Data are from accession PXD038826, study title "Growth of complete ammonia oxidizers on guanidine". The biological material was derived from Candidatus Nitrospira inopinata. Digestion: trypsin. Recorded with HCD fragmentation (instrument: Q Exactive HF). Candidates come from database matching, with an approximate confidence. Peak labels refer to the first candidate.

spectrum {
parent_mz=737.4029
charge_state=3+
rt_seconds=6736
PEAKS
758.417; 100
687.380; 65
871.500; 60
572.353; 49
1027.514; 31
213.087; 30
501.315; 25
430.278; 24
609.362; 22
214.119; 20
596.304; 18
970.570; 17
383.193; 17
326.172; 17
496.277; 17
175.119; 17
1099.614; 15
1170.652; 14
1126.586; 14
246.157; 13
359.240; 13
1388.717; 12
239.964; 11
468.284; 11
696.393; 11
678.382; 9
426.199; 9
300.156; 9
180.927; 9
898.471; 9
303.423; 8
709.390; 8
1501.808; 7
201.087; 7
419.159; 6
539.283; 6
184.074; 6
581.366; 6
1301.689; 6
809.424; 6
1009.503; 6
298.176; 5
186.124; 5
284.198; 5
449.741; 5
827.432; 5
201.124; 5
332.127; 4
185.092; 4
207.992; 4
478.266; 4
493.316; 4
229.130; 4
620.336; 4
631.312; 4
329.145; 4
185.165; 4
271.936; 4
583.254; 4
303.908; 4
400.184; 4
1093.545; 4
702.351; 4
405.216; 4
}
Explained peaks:
* 175.12 = y1 +R
* 246.16 = y2 +A
* 359.24 = y3 +I
* 430.28 = y4 +A
* 501.32 = y5 +A
* 572.35 = y6 +A
* 687.38 = y7 +D
* 758.42 = y8 +A
* 871.50 = y9 +L
* 970.57 = y10 +V
* 1099.61 = y11 +E
* 1170.65 = y12 +A
* 1301.69 = y13 +M
* 1388.72 = y14 +S
* 1501.81 = y15 +L
* 214.12 = b2 +[+43.0058]-GL
* 426.20 = b4 +PD
* 539.28 = b5 +L
* 596.30 = b6 +G
* 709.39 = b7 +L
* 229.13 = y2-NH3
* 186.12 = a2
* 185.09 = int(PD-CO)
* 201.09 = int(AE)
* 201.12 = int(LS)
* 213.09 = int(PD)
* 284.20 = int(LGL)
* 300.16 = int(AEV)
* 326.17 = int(LPD)
* 329.15 = int(ADAA)
* 332.13 = int(MAE)
* 383.19 = int(PDLG)
* 419.16 = int(SMAE)
* 496.28 = int(PDLGL)
* 609.36 = int(PDLGLL)
ID: [+43.0058]-GLPDLGLLSMAEVLADAAAIAR, probability 85%
Formula: C96H164N26O31S | Error: +4.2 ppm | Explained intensity: 77% | Cleavages seen: 19 of 21 | Organism: Candidatus Nitrospira | Observed mass: 2209.187 Da | Residues whose order the peaks leave open: G1-L2, P3-D4